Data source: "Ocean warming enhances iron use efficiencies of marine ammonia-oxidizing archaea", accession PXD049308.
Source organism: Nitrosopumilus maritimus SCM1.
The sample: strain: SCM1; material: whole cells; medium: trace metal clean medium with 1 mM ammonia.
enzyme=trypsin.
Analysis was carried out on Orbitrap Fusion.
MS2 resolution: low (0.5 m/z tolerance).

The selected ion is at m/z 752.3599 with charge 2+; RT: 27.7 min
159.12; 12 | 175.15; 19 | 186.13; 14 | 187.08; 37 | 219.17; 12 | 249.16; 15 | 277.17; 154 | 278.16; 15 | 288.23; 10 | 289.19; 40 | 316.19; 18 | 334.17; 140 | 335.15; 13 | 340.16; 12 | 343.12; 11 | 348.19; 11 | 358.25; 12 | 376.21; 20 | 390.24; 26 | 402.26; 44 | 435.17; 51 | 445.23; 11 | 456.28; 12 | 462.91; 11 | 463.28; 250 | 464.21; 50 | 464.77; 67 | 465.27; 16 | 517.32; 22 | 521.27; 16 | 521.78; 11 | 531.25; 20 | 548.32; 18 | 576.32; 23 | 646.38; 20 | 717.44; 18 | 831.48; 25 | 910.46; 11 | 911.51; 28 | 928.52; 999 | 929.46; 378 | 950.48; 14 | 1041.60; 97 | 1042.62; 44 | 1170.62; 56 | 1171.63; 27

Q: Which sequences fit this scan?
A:
1) DAFEIPNAEDNIR (confidence 0.99)

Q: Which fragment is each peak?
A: 175.15 (y1) | 187.08 (b2) | 288.23 (y2) | 334.17 (b3) | 402.26 (y3) | 435.17 (a4) | 463.28 (b4) | 464.21 (b4 13C) | 464.77 (y8++) | 517.32 (y4) | 576.32 (b5) | 646.38 (y5) | 831.48 (y7) | 911.51 (y8-NH3) | 928.52 (y8) | 929.46 (y8 13C) | 1041.60 (y9) | 1042.62 (y9 13C) | 1170.62 (y10) | 1171.63 (y10 13C)

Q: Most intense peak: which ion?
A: m/z 928.52 corresponds to y8, i.e. the last 8 residues (PNAEDNIR), charge 1+.

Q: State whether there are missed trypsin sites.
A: The peptide contains none.